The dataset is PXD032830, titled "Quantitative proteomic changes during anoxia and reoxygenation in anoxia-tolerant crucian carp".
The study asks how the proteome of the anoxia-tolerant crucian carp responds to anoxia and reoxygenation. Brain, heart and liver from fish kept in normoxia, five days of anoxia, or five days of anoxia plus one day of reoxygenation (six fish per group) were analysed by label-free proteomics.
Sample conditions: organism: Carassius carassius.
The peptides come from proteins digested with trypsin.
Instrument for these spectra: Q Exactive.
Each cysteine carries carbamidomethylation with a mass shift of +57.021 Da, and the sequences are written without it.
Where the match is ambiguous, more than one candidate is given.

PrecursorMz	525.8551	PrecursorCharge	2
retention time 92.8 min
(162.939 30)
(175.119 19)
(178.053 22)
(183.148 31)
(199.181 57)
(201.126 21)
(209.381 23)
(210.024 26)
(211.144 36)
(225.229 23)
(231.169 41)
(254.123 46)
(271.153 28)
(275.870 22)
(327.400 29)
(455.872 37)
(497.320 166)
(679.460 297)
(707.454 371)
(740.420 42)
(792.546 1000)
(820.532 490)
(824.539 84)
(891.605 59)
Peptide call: LINRPLIVL
Match probability: 55%
Next best: LINRPILVL (prob. 20%); LINRPIIVL (prob. 20%)
Leucine and isoleucine cannot be told apart here.
Interpreted peaks (first sequence):
- 792.546: a7
- 820.532: b7
- 707.454: b6
- 679.460: a6
- 497.320: b4
- 824.539: y7
- 199.181: a2
- 231.169: y2
- 211.144: PL internal
- 183.148: PL-CO internal